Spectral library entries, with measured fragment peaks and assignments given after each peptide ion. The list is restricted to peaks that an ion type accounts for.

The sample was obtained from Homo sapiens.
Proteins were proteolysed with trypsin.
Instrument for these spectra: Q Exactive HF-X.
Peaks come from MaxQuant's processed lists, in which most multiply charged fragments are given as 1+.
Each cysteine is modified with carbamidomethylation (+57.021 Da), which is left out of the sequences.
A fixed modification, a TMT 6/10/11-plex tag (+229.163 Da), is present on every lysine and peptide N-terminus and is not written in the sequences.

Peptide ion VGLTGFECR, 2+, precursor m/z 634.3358
102.055,7 immonium E; 112.087,4 immonium R-NH3;
120.081,10 immonium F; 133.043,9 immonium C(cam);
158.092,8 y1-NH3; 175.119,24 y1;
230.170,100 whole tag; 301.243,10 a1;
318.123,6 y2-NH3; 329.238,10 b1;
335.149,19 y2; 386.260,6 b2;
499.344,5 b3; 600.390,4 b4;
657.413,8 b5; 776.487,6 a6;
804.481,5 b6; 933.523,6 b7;
939.434,10 y8; 1267.670,69 prec
Match probability: 0.99